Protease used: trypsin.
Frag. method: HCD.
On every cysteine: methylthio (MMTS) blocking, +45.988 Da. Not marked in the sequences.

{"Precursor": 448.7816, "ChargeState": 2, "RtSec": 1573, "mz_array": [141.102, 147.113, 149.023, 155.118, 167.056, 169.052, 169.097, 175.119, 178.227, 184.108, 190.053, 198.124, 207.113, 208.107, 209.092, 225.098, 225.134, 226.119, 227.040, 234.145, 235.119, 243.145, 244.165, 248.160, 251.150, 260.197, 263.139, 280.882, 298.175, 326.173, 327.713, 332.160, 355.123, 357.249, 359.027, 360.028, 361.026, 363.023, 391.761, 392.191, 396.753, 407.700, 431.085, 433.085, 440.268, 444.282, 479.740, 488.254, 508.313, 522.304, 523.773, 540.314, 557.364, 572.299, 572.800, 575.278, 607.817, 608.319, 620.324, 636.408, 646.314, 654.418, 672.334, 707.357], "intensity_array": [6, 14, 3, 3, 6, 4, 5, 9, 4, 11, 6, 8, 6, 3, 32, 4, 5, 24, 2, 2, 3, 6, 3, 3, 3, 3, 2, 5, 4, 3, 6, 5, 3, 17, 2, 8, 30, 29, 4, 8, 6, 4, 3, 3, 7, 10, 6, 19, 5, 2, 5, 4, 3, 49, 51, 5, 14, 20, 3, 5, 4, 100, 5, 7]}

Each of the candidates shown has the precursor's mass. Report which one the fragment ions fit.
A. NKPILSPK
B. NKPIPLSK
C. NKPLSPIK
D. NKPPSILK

Option C. Matched b and y ions by option: 8 for A, 8 for B, 10 for C and 7 for D.

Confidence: 0.99
Fragment annotation: {"147.11": "y(1)+", "225.13": "b(2)-H2O+", "226.12": "b(2)-NH3+", "243.15": "b(2)+", "260.20": "y(2)+", "298.18": "internal-PLS", "327.71": "y(6)++", "357.25": "y(3)+", "391.76": "y(7)++", "440.27": "precursor-NH3++", "444.28": "y(4)+", "508.31": "internal-PLSPI", "522.30": "b(5)-H2O+", "540.31": "b(5)+", "557.36": "y(5)+", "636.41": "y(6)-H2O+", "654.42": "y(6)+"}